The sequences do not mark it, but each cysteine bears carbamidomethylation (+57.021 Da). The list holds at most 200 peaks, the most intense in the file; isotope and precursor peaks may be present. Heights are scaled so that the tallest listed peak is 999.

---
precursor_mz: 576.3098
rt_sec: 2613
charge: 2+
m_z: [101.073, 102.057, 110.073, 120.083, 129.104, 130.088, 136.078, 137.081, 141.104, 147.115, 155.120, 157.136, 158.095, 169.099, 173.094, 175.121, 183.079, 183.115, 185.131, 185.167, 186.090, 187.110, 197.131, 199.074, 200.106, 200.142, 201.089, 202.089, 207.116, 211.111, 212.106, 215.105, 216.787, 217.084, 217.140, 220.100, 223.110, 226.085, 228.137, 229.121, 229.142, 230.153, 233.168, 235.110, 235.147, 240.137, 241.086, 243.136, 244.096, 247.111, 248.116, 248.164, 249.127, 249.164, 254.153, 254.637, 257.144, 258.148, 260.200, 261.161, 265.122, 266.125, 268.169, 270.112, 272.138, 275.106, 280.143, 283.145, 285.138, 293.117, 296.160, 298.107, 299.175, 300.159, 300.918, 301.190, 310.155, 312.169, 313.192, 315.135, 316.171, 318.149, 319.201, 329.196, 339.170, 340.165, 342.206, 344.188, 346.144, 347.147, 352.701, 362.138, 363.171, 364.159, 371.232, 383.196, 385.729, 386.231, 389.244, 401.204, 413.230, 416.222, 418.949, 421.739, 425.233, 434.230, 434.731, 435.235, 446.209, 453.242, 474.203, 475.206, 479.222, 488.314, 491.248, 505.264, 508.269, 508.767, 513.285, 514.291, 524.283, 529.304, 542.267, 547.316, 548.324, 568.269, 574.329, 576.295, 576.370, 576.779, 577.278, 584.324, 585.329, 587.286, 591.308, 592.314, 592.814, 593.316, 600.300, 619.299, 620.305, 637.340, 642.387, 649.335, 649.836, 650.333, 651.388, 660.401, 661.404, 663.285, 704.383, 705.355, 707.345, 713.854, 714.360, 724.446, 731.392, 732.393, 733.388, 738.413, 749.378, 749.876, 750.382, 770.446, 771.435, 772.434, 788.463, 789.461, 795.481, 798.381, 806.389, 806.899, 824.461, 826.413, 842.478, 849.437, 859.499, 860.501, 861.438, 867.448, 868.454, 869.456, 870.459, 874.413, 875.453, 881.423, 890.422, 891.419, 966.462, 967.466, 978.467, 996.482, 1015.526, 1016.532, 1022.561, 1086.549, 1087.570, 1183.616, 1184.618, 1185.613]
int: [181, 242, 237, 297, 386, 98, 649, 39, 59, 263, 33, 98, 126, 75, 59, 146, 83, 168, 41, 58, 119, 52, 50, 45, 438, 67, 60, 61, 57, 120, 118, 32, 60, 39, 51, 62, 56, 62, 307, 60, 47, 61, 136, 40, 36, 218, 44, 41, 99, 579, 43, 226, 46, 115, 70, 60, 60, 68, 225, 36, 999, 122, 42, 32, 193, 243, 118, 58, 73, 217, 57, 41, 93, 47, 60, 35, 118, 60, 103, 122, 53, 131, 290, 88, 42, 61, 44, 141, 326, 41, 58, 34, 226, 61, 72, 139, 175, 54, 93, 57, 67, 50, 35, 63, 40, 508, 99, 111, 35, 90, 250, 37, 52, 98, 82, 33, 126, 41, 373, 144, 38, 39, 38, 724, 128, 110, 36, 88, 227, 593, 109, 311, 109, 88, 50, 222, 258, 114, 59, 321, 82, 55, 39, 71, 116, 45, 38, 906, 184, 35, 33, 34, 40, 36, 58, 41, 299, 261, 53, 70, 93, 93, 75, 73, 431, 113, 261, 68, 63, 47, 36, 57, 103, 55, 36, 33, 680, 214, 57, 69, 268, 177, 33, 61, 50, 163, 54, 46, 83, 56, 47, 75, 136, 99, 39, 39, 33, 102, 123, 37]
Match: EYAQLLDATK
Est. probability: 99%
Molecular formula: C51H82N12O18
Calculated monoisotopic mass: 1150.5870 Da
Precursor mass error: +15.7 ppm
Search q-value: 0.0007
Protein: SEC-C metal-binding domain-containing protein (RAK27_07635, A0AAW9JY25)
Position in protein: 28-37
Organism: Carnobacterium maltaromaticum
Peak labels: 101.073 = Imm-Q; 102.057 = a1; 129.104 = y1-H2O; 130.088 = y1-NH3; 136.078 = Imm-Y; 137.081 = Imm-Y iso1; 147.115 = y1; 173.094 = int(AT); 200.106 = int(AQ); 207.116 = int(YA-CO); 229.121 = int(LD); 230.153 = y2-H2O; 235.110 = int(YA); 248.164 = y2; 265.122 = a2; 266.125 = a2 iso1; 275.106 = b2-H2O; 293.117 = b2; 300.159 = int(LDA); 301.190 = y3-H2O; 313.192 = int(AQL); 319.201 = y3; 342.206 = int(LLD); 346.144 = b3-H2O; 347.147 = b3-H2O iso1; 363.171 = int(YAQ); 364.159 = b3; 385.729 = y7-H2O^2+; 386.231 = y7-H2O^2+ iso1; 416.222 = y4-H2O; 421.739 = y8-NH3^2+; 434.230 = y4; 435.235 = y4 iso1; 474.203 = b4-H2O; 475.206 = b4-H2O iso1; 529.304 = y5-H2O; 547.316 = y5; 548.324 = y5 iso1; 587.286 = b5-H2O; 642.387 = y6-H2O; 660.401 = y6; 661.404 = y6 iso1; 770.446 = y7-H2O; 771.435 = y7-NH3; 772.434 = y7-NH3 iso1; 788.463 = y7; 789.461 = y7 iso1; 842.478 = y8-NH3; 859.499 = y8; 860.501 = y8 iso1; 1022.561 = y9
Probably mixed in: INAENPAFHFAPSPGR, charge 3, m/z 575.63; its peaks: 175.121 = y1; 228.137 = b2; 299.175 = b3; 329.196 = y3; 513.285 = y5; 542.267 = b5; 584.324 = y6; 731.392 = y7; 868.454 = y8; 1015.526 = y9; 1183.616 = y11

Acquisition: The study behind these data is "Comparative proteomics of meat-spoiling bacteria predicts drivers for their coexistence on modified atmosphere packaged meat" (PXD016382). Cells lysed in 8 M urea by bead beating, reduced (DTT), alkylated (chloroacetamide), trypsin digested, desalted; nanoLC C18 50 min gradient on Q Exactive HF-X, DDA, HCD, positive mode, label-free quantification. Digested with trypsin. The mass spectrometer used was Q Exactive HF-X, with HCD as the fragmentation method.